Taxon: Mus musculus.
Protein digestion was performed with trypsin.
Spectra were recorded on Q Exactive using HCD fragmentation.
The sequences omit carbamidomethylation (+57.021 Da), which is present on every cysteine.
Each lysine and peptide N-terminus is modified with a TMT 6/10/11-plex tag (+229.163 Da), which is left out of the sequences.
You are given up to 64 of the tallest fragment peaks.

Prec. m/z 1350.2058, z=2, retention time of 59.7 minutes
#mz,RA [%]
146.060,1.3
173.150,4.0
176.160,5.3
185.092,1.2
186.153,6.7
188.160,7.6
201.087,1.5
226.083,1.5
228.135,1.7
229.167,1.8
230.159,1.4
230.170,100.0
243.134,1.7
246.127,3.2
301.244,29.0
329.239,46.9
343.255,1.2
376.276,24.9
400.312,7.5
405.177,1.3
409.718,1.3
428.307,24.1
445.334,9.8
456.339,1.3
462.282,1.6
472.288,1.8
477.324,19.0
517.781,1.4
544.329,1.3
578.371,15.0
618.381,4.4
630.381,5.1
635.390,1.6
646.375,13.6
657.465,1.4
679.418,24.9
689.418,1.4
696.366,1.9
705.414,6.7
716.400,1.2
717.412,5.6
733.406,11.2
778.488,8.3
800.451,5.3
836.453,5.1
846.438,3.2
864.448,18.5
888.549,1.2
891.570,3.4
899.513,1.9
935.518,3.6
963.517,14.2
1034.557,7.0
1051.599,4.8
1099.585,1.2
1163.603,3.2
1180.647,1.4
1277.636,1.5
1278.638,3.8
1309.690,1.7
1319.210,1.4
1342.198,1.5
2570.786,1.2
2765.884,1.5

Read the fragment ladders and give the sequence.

Precursor (2+) at m/z 1350.2058: neutral mass 2698.397 Da.

Reading from the C-terminal end, the y series starts at water plus a proton (19.018):
y1 376.276: +357.258 = K(+229.16)
y2 477.324: +101.048 = T
y3 578.371: +101.047 = T
y4 679.418: +101.047 = T
y5 778.488: +99.070 = V
y6 891.570: +113.082 = L/I
y7 1051.599: +160.029 = C(+57.02)
y8 1180.647: +129.048 = E
y9 1309.690: +129.043 = E
Interval from the last y ion to the full peptide (MH+): 1389.71 = an unassigned stretch

b series, read from the N-terminus, beginning at a proton (1.007):
b1 329.239: +328.232 = V with the terminal +229.16
b2 428.307: +99.068 = V
b ion 646.375: +218.068 = a gap that may be A + M(+15.99), or M + S (this step gives no order)
b ion 733.406: +87.031 = S
b ion 864.448: +131.042 = M
b ion 963.517: +99.069 = V
b ion 1034.557: +71.040 = A
b ion 1163.603: +129.046 = E
b ion 1277.636: +114.033 = N

Between the cleavages of b 1277.636 and y 1309.690, by the precursor mass: 113.09 = L/I

Putting the steps together: VV{218.068}SMVAENLEECLVTTTK. This is not a full sequence. Read L as L or I.

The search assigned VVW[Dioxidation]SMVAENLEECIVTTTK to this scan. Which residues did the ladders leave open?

218.068 = W[Dioxidation] (calculated 218.069)
The whole peptide comes to 2698.396 Da, against 2698.397 measured.

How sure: very likely
Identified fragments: 201.087: int AE; 228.135: int NL; 230.170: tag ion; 243.134: int LE; 301.244: a1; 329.239: b1; 376.276: y1; 400.312: a2; 405.177: int VW[Dioxidation]S; 428.307: b2; 477.324: y2; 578.371: y3; 618.381: a3; 646.375: b3; 679.418: y4; 705.414: a4; 733.406: b4; 778.488: y5; 836.453: a5; 846.438: b5-H2O; 864.448: b5; 891.570: y6; 935.518: a6; 963.517: b6; 1034.557: b7; 1051.599: y7; 1163.603: b8; 1180.647: y8; 1277.636: b9; 1309.690: y9